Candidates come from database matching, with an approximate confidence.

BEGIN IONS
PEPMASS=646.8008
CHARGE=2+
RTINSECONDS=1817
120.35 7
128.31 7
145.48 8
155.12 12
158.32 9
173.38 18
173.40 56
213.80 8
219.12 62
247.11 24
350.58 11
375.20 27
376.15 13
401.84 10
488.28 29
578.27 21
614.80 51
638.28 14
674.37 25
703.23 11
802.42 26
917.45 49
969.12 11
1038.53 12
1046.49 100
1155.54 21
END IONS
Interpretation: M[Oxidation]VEDQWIAER, probability 0.99
Error: +0.3 ppm; Explained intensity: 65%; Cleavages seen: 6 of 9; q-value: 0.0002; Species: Ferrimicrobium acidiphilum; Observed mass: 1291.587 Da
Peak labels: a2 = 219.12, b2 = 247.11, y3 = 375.20, b3 = 376.15, y4 = 488.28, prec-CH4SO++ = 614.80, prec-NH3++ = 638.28, y5 = 674.37, y6 = 802.42, y7 = 917.45, y8 = 1046.49

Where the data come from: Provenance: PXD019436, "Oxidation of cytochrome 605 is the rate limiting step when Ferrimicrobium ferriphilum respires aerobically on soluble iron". Sample species: Ferrimicrobium acidiphilum DSM 19497. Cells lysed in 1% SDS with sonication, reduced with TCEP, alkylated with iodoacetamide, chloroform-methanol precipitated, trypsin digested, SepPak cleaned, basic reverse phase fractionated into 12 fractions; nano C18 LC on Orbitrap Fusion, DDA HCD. Recorded for this sample: run type: fraction series; strain: DSM 19497; material: cells; fraction: basic reverse phase fraction 03. The proteins had been digested by trypsin. The peptide ions were fragmented by HCD; the mass spectrometer was Orbitrap Fusion.